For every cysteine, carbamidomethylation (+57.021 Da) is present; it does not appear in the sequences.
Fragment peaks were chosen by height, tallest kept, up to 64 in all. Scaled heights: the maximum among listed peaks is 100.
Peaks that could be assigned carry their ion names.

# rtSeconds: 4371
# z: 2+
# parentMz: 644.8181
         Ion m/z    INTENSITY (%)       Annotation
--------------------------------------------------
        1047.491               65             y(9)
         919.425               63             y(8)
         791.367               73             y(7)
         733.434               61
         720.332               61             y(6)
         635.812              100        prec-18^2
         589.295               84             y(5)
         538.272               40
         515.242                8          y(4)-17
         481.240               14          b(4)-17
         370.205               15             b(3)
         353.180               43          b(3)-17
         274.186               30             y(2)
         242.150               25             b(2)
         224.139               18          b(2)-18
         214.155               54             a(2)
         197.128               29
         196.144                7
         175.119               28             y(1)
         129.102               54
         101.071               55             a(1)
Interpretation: QLQQAMGEEVR (99%)
Modifications: none | Elemental formula: C52H89N17O19S | Calculated monoisotopic mass: 1287.6241 Da | Mass error: -1.9 ppm | Cleavages seen: 7 of 10 | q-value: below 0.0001 | Source protein: Methlytransferase, UbiE/COQ5 family (PP_1987, Q88LE6) | Position in protein: 222-232 | Precursor neutral mass: 1287.622 Da

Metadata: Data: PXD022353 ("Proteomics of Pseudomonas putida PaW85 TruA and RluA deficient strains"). The biological material was derived from Pseudomonas putida KT2440. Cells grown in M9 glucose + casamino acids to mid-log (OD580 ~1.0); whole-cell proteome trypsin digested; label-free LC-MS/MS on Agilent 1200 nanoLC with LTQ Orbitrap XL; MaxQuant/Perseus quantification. Proteolysis was carried out with trypsin. The peptides were measured on LTQ Orbitrap XL.